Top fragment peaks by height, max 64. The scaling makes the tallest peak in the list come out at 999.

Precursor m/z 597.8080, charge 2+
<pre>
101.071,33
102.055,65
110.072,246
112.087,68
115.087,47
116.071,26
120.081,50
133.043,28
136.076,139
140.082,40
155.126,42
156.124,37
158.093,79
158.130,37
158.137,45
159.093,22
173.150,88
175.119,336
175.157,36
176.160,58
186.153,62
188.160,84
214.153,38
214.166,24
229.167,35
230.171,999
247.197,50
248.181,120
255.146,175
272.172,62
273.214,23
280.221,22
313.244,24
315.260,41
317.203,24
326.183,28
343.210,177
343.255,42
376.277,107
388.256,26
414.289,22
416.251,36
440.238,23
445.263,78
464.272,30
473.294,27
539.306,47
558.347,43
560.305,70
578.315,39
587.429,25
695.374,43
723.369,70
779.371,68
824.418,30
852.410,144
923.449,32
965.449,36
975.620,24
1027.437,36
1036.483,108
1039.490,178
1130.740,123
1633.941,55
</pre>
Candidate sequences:
* [TMT6plex]-WSGYEAPR, 99%
Mods: a TMT 6/10/11-plex tag on the N-terminus; Formula: C52[13C]4H80N13[15N]O15; Source protein: Protein mono-ADP-ribosyltransferase PARP14 (PARP14, Q460N5); Position in protein: 885-892; Neutral mass: 1193.601 Da
Peak assignments:
<pre>
101.071,33 n/a
102.055,65 immonium E
110.072,246 n/a
112.087,68 immonium R-NH3
115.087,47 n/a
116.071,26 n/a
120.081,50 n/a
133.043,28 n/a
136.076,139 immonium Y
140.082,40 n/a
155.126,42 n/a
156.124,37 n/a
158.093,79 y_1-NH3+
158.130,37 n/a
158.137,45 n/a
159.093,22 immonium W
173.150,88 n/a
175.119,336 y_1+
175.157,36 n/a
176.160,58 n/a
186.153,62 n/a
188.160,84 n/a
214.153,38 n/a
214.166,24 n/a
229.167,35 n/a
230.171,999 tag ion
247.197,50 n/a
248.181,120 n/a
255.146,175 y_2-NH3+
272.172,62 y_2+
273.214,23 n/a
280.221,22 n/a
313.244,24 n/a
315.260,41 n/a
317.203,24 n/a
326.183,28 y_3-NH3+
343.210,177 y_3+
343.255,42 n/a
376.277,107 n/a
388.256,26 a_1+
414.289,22 n/a
416.251,36 b_1+
440.238,23 n/a
445.263,78 n/a
464.272,30 n/a
473.294,27 n/a
539.306,47 n/a
558.347,43 n/a
560.305,70 b_3+
578.315,39 n/a
587.429,25 n/a
695.374,43 a_4+
723.369,70 b_4+
779.371,68 y_7+
824.418,30 a_5+
852.410,144 b_5+
923.449,32 b_6+
965.449,36 n/a
975.620,24 n/a
1027.437,36 n/a
1036.483,108 n/a
1039.490,178 n/a
1130.740,123 n/a
1633.941,55 n/a
</pre>

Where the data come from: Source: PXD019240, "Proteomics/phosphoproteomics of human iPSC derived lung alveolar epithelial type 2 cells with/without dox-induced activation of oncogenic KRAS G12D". Origin (species): Homo sapiens. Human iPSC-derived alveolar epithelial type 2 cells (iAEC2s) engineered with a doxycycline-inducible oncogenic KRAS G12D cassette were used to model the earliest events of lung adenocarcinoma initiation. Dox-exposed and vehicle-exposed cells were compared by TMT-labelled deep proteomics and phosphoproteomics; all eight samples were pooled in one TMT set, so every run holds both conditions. Recorded for this sample: strain: iPSC line with NKX2-1 GFP and SFTPC tdTomato reporters; material: iPSC-derived alveolar epithelial type 2 cells; genotype: doxycycline-inducible KRAS G12D in AAVS1; extract: whole proteome; tmt mix: doxycycline vs vehicle. The peptides come from proteins digested with trypsin. The peptides were measured on Q Exactive HF-X. Fragments with a clear isotope pattern were recalculated as singly charged ions.